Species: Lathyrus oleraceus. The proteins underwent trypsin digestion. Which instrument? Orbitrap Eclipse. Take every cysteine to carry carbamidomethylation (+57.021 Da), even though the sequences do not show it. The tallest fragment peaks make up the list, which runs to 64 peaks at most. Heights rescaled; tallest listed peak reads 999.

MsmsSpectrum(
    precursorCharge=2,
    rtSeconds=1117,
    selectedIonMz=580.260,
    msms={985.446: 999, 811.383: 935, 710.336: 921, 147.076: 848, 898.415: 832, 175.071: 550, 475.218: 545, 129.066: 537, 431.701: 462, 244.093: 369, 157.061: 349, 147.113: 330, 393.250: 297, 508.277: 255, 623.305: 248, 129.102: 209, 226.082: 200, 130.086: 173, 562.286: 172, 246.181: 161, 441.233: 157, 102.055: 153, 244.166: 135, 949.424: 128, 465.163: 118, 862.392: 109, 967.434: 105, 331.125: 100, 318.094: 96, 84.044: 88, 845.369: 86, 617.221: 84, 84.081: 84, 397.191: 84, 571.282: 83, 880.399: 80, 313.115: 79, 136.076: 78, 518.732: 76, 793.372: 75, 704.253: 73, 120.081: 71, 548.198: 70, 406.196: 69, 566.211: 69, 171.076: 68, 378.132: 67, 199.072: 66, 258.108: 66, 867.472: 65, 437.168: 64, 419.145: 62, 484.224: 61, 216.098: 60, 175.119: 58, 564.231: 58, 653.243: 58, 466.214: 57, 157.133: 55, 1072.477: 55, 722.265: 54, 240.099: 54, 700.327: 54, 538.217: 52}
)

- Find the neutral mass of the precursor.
  With 1.00728 as the proton mass, (m/z − 1.00728) × 2 = 1158.505 Da.

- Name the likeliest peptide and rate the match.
  SSSSTSDDFVK
Confidence: very high, 99%

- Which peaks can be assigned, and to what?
  y1 +K 147.113
y2 +V 246.181
y3 +F 393.250
y4 +D 508.277
y5 +D 623.305
y6 +S 710.336
y7 +T 811.383
y7^2+ 406.196
y8 +S 898.415
y9 +S 985.446
y10 +S 1072.477
b2 +SS 175.071
y1-H2O 129.102
y1-NH3 130.086
y7-H2O 793.372
y7-H2O^2+ 397.191
y8-H2O 880.399
y9-H2O 967.434
y9-H2O^2+ 484.224
b2-H2O 157.061
b3-H2O 244.093
b4-H2O 331.125
a2 147.076
internal-SDD 318.094
internal-DDF 378.132
internal-SDDF 465.163
K-NH3 immonium 84.081
F immonium 120.081

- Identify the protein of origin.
  Inactive ATP-dependent zinc metalloprotease FTSHI 1 (KIW84_070709, A0A9D4VH19, Pisum sativum), residues 45 to 55.

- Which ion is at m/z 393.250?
  Identity of m/z 393.250: y3 - the last 3 residues (FVK), charge 1+.